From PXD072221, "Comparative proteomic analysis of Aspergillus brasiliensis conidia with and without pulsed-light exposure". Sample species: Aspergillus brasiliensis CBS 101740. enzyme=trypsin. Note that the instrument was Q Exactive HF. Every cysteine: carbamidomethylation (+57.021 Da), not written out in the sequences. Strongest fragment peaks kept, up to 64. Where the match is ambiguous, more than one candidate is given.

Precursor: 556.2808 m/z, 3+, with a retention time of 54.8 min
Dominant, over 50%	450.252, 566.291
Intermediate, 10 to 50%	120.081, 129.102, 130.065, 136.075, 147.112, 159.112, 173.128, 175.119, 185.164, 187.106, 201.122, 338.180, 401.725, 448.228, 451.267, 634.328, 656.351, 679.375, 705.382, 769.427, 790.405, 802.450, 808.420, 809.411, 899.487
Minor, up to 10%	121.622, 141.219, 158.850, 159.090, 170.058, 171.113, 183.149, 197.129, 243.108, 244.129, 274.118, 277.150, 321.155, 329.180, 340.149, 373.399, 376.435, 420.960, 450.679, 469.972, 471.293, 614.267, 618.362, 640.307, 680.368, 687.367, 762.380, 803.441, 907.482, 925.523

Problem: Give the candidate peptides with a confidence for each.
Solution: SLQNSETVEIDIYR [0.99]

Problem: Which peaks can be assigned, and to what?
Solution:
y(1)	175.119
y(2)	338.180
y(3)	451.267
y(4)	566.291
y(5)	679.375
y(6)	808.420
y(7)	907.482
y(13)^2	790.405
b(2)	201.122
b(3)	329.180
y(2)-17	321.155
a(2)	173.128
Y immonium	136.075